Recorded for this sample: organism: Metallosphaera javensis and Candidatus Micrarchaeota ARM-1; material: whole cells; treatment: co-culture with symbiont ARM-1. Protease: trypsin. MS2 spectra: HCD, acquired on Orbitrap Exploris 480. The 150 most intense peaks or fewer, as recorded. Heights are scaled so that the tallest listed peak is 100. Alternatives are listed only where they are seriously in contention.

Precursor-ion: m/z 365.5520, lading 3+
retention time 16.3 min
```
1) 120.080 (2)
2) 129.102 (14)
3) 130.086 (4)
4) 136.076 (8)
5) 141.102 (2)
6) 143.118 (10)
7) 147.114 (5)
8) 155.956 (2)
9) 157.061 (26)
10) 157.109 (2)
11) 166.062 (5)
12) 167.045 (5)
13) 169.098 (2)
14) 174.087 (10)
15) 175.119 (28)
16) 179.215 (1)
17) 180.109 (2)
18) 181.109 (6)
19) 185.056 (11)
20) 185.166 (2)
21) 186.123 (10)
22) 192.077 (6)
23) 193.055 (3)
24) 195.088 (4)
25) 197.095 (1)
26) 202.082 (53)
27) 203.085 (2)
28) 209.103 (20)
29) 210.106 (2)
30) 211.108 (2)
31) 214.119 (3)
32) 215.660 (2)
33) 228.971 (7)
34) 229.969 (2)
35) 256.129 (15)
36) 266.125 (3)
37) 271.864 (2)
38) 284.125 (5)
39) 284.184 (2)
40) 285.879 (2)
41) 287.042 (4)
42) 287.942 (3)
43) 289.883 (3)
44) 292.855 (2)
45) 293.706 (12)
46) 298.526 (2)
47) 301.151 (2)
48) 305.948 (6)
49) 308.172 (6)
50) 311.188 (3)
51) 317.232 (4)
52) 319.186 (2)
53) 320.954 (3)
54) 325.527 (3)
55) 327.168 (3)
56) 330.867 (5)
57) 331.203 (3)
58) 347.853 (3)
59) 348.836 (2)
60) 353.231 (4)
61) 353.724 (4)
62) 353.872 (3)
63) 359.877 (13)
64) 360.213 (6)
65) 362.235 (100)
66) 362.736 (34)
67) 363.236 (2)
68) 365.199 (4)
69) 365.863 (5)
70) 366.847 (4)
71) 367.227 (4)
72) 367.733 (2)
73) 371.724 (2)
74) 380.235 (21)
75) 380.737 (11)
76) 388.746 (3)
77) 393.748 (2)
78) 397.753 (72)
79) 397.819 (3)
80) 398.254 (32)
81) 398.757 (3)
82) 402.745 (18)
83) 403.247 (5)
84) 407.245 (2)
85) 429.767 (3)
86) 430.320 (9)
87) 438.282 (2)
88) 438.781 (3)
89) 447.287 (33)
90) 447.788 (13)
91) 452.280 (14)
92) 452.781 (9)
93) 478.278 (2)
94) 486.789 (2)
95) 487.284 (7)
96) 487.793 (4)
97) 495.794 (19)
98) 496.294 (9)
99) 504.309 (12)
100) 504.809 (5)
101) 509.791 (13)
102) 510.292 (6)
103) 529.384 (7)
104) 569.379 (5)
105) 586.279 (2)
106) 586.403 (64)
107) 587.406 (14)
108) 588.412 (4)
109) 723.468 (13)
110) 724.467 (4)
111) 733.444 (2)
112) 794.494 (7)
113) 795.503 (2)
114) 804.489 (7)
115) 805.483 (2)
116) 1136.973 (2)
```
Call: SNVAHGVIK[Methyl]R
Posterior probability: 90%
Precursor error: -1.3 ppm
Explained intensity: 66%
Order not shown by the fragments: none
Fragment annotation:
y6++: 362.235
y7++: 397.753
y5+: 586.403
b2+: 202.082
y6++ isotope: 362.736
y8++: 447.287
y7++ isotope: 398.254
y1+: 175.119
int(AH): 209.103
y9-NH3++: 495.794
y5+ isotope: 587.406
precursor-NH3+++: 359.877
y6+: 723.468
y8++ isotope: 447.788
y5++: 293.706
y9++: 504.309
b2-NH3+: 185.056
int(NV-CO): 186.123
a2+: 174.087
y3+: 430.320
y9-NH3++ isotope: 496.294
y7+: 794.494
y4+: 529.384
int(AH-CO): 181.109
int(VAH): 308.172
precursor-NH3+++ isotope: 360.213
y9++ isotope: 504.809
b3-NH3+: 284.125
y5-NH3+: 569.379
y2+: 317.232
y6+ isotope: 724.467
y6-NH3++: 353.724
int(HG): 195.088
y5+ 2nd isotope: 588.412
int(NV): 214.119
y8-NH3++: 438.781
y7++ 2nd isotope: 398.757
int(AHG): 266.125
b3+: 301.151
y6++ 2nd isotope: 363.236
int(AH) isotope: 210.106
b2+ isotope: 203.085
y7+ isotope: 795.503
y8+++: 298.526
y3++: 215.660
y1-H2O+: 157.109